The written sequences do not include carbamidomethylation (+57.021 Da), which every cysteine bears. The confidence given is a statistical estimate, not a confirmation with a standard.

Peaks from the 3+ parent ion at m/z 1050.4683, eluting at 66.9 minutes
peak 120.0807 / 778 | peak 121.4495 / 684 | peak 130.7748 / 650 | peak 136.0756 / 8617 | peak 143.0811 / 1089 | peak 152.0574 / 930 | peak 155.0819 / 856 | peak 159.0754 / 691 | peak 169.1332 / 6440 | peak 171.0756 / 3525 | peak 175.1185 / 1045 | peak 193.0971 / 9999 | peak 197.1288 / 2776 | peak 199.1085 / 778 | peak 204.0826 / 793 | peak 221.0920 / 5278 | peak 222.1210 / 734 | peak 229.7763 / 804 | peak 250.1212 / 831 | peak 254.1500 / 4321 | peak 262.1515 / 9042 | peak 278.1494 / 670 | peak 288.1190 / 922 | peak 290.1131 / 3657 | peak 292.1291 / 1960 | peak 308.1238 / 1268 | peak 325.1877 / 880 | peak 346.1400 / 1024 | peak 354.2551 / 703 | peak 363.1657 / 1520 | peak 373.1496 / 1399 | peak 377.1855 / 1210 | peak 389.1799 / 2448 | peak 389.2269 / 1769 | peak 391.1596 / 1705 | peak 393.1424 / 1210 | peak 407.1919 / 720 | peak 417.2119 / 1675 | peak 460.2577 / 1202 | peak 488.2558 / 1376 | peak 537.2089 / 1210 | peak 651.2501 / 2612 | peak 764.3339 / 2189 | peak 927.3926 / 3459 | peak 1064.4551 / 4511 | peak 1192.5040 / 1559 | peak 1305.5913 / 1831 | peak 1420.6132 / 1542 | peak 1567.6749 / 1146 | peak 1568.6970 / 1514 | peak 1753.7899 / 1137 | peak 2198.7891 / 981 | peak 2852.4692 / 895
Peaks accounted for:
120.0807  F immonium
136.0756  Y immonium
143.0811  AA internal
169.1332  PV-CO internal
175.1185  y1+
193.0971  a2+
197.1288  PV internal
199.1085  TP internal
221.0920  b2+
254.1500  PVG internal
262.1515  y2+
288.1190  ATD internal
290.1131  b3-H2O+
292.1291  GYA internal
308.1238  b3+
363.1657  GYAA internal
377.1855  y3+
391.1596  b4-H2O+
407.1919  YAAT internal
417.2119  PVGY internal
537.2089  y4+
651.2501  y5+
764.3339  y6+
927.3926  y7+
1064.4551  y8+
1192.5040  y9+
1305.5913  y10+
1420.6132  y11+
1567.6749  y12+
Matches:
1) GYSTPVGYAATDVDANFDLQHYLNCDSR (99%)
Modifications: only the fixed ones
Matched intensity: 75%
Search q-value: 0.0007
From protein: Putative 1,3-beta-glucanosyltransferase (PROFUN_05669, A0A2P6MUG5)
Organism: Planoprotostelium fungivorum
Precursor neutral mass: 3148.383 Da
Order not shown by the fragments: G1-Y2, T4-N16

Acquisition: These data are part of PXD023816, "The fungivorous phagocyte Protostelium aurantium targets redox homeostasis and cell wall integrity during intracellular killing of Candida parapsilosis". Species in the dataset: Lodderomyces parapsilosis and Planoprotostelium fungivorum. The sample: material: amoeba trophozoite cytoplasmic granules; medium: 2 mM phosphate buffer with Candida parapsilosis as food; extract: 2% acetic acid extract of membrane pellet, 10 kDa concentrated. The protein sample was treated with trypsin for digestion. Instrument for these spectra: Q Exactive HF.